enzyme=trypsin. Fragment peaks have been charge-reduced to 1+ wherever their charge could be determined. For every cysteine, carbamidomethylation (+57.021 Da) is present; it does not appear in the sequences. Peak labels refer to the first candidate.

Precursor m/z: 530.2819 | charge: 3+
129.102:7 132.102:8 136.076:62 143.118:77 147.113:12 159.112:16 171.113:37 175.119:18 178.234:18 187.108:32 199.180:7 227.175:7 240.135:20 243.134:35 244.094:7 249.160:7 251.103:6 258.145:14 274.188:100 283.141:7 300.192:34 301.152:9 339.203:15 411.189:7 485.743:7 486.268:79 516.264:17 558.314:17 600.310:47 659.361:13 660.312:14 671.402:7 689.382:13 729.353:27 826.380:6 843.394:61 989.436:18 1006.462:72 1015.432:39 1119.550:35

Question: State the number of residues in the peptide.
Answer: Number of residues: 14.

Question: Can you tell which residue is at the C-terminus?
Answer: Arginine, symbol R.

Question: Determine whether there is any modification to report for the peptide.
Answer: None.

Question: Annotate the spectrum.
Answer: 136.076 imm Y, 143.118 a(2), 159.112 VS-CO internal, 171.113 b(2), 175.119 y(1), 187.108 VS internal, 199.180 LL-CO internal, 227.175 LL internal, 240.135 b(3)-H2O, 244.094 NE internal, 258.145 b(3), 274.188 y(2), 300.192 SVL internal, 339.203 b(4)-H2O, 486.268 y(4), 600.310 y(5), 729.353 y(6), 843.394 y(7), 989.436 y(8)-NH3, 1006.462 y(8), 1119.550 y(9)

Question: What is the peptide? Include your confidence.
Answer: AVSVLLYNENPDVR (near certain)

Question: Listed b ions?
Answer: b2 and b3.

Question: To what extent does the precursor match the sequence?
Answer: The theoretical value, m/z 530.2825, yields a relative error of -1.1 ppm.

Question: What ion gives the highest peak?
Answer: It is y(2) at m/z 274.188: the last 2 residues (VR), charge 1+.

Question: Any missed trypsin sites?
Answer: Zero.